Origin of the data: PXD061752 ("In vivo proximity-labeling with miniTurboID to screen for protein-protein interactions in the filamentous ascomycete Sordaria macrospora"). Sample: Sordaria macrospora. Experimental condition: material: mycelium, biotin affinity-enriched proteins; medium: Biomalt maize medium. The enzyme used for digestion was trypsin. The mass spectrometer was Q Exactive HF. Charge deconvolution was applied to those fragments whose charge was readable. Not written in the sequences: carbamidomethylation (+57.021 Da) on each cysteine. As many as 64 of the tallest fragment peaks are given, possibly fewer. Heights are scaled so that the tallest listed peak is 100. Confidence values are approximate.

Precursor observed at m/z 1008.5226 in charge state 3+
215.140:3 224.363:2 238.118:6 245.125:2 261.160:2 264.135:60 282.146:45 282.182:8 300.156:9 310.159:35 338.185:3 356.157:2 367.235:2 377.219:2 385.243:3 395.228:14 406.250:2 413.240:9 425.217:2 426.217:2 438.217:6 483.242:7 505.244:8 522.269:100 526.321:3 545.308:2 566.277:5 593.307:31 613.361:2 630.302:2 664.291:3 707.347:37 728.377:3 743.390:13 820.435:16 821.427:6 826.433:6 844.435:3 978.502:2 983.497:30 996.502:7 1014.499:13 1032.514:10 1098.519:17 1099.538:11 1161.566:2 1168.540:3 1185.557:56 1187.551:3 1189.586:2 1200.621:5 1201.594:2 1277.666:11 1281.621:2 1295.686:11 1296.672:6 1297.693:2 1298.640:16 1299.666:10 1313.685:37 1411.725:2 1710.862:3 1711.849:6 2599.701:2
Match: LFGAK[Biotin]TSTPALPTTLLSDYLNAPSYR (0.85); else anything else (0.15)
PTMs: biotinylation on K5
Calculated mass: 3022.5474 Da
Intensity explained: 70%
Bonds covered: 17 of 25
Protein match: AAA+ ATPase domain-containing protein (SMACR_03007, A0A8S8ZJS1)
Protein positions: 124-149
Order not fixed by the main ion series: L1-F2, G3-K5, S7-T8, P9-A10, P12-T14, Y25-R26
What each peak is: {"int(TL)": 215.140, "b2": 261.160, "int(PTT-H2O)": 282.146, "int(PAL)": 282.182, "int(PTT)": 300.156, "y2": 338.185, "int(LPTT)": 413.240, "y3": 425.217, "int(AK[Biotin])": 426.217, "y8-H2O++": 483.242, "y4-NH3": 505.244, "y4": 522.269, "int(PTTLL)": 526.321, "y5": 593.307, "int(PTTLLS)": 613.361, "y6": 707.347, "b5": 743.390, "y7": 820.435, "b6-H2O": 826.433, "b6": 844.435, "y8": 983.497, "b8-H2O": 1014.499, "b8": 1032.514, "y9": 1098.519, "y10-NH3": 1168.540, "y10": 1185.557, "b10": 1200.621, "y11-NH3": 1281.621, "b11-H2O": 1295.686, "b11-NH3": 1296.672, "y11": 1298.640, "b11": 1313.685, "y12": 1411.725, "y15": 1710.862}